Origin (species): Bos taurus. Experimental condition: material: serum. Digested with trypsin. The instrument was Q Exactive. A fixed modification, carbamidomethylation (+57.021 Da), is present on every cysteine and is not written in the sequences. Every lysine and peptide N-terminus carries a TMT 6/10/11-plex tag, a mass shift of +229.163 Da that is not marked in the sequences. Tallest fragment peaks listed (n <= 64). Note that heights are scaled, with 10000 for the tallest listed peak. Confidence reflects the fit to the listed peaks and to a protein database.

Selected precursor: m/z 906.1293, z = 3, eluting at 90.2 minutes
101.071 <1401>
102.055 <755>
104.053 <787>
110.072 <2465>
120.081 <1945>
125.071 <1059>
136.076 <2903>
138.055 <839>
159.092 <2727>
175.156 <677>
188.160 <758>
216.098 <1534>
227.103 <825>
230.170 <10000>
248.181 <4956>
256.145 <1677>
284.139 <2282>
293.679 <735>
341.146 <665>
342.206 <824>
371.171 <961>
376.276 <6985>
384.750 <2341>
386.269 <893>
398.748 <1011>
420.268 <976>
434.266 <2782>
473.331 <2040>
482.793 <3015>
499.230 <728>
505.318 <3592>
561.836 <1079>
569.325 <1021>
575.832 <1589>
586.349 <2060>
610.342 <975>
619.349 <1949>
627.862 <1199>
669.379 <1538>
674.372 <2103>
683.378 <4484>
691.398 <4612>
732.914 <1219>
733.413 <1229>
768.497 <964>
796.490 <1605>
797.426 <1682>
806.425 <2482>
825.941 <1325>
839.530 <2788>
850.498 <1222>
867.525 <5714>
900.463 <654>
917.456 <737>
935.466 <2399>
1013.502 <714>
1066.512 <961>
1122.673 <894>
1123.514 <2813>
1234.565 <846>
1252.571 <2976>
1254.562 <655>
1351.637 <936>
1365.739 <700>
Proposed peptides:
1. RAEPLAPWSQVEGMEDWEK (confidence 99%)
Formula: C116[13C]8H188N28[15N]2O36S | Precursor error: -2.6 ppm | Intensity explained: 76% | Backbone bonds with an ion: 17 of 18 | From protein: Zinc-alpha-2-glycoprotein (AZGP1, Q3ZCH5) | Position in protein: 64-82 | Observed mass: 2715.366 Da
Fragment ions: y1 376.276 | y2 505.318 | y3 691.398 | y4 806.425 | y5 935.466 | y6 1066.512 | y8 1252.571 | y9 1351.637 | b1 386.269 | b3 586.349 | b3²⁺ 293.679 | b4²⁺ 342.206 | b5 796.490 | b5²⁺ 398.748 | b6 867.525 | b6²⁺ 434.266 | b7²⁺ 482.793 | b8²⁺ 575.832 | b9²⁺ 619.349 | b10 1365.739 | b10²⁺ 683.378 | b11²⁺ 732.914 | b12²⁺ 797.426 | b13²⁺ 825.941 | b16²⁺ 1013.502 | y3-NH3 674.372 | y5-H2O 917.456 | y8-H2O 1234.565 | b3-NH3 569.325 | b6-NH3 850.498 | b9-H2O²⁺ 610.342 | a5 768.497 | a6 839.530 | precursor-NH3³⁺ 900.463 | SQ internal 216.098 | EP internal 227.103 | PW-CO internal 256.145 | PW internal 284.139 | PWS internal 371.171 | PWSQ internal 499.230 | Q immonium 101.071 | E immonium 102.055 | M immonium 104.053 | W immonium 159.092 | tag ion 230.170 | b11²⁺ iso1 733.413